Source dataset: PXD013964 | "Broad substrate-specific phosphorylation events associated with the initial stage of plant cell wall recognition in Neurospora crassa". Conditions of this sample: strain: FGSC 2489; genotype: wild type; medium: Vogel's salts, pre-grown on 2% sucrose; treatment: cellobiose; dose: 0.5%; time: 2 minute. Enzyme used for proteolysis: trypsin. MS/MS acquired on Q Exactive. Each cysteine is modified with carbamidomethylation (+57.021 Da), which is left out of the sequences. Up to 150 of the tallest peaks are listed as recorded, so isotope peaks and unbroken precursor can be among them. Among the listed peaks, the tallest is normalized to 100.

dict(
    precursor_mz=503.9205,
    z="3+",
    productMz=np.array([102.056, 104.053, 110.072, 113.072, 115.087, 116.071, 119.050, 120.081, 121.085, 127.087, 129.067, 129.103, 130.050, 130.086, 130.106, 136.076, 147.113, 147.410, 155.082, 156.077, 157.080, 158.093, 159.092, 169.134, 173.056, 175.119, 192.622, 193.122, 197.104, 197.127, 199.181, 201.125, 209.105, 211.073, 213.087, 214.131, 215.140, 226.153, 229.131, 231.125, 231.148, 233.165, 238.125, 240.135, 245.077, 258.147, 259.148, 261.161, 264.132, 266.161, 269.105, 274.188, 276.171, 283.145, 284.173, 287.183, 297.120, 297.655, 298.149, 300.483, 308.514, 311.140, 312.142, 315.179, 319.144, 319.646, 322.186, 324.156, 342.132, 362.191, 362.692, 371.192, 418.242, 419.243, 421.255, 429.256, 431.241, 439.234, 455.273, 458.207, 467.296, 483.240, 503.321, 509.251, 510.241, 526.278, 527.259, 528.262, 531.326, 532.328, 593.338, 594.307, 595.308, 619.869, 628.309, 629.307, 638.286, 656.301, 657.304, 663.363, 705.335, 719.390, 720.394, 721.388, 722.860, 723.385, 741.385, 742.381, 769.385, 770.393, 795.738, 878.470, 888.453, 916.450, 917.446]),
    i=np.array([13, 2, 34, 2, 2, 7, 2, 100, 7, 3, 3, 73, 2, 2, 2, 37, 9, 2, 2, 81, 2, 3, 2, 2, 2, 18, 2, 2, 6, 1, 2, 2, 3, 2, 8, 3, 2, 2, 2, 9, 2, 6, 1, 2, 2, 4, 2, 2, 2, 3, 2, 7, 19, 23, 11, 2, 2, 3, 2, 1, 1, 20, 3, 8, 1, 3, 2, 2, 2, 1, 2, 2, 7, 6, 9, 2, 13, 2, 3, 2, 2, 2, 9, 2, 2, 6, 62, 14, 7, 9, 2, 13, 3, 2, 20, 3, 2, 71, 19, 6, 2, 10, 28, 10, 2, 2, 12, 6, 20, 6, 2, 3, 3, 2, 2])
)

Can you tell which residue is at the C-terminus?
Histidine, i.e. H.

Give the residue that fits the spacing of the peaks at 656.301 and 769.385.
The gap equals 113.084 and corresponds to leucine or isoleucine (L/I), which has a residue mass of 113.084.

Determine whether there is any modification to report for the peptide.
Modifications to report: none.

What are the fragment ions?
y1 +H 156.077
y2 +K 284.173
y3 +F 431.241
y4 +Y 594.307
y4^2+ 297.655
y5^2+ +F 371.192
b2 +GR 214.131
b3 +T 315.179
b3^2+ 158.093
b5 +PD 527.259
b5^2+ 264.132
b6 +E 656.301
b7 +L 769.385
b8 +F 916.450
y2-18 266.161
b2-17 197.104
b3-17 298.149
b5-18 509.251
b6-18 638.286
b6-18^2+ 319.646
a3 287.183
a6 628.309
PD internal 213.087
LF-28 internal 233.165
DE internal 245.077
LF internal 261.161
FK internal 276.171
FY-28 internal 283.145
FY internal 311.140
PDE internal 342.132
YFK internal 439.234
FYF internal 458.207
immonium E 102.056
immonium H 110.072
immonium F 120.081
immonium Y 136.076
immonium F 13C 121.085
y1 13C 157.080
FY internal 13C 312.142
b5 13C 528.262
y4 13C 595.308
a6 13C 629.307
b6 13C 657.304
b7 13C 770.393
b8 13C 917.446

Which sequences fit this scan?
* GRTPDELFYFKH	0.99

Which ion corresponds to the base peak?
m/z 120.081 is labelled immonium F, which refers to the immonium ion of phenylalanine.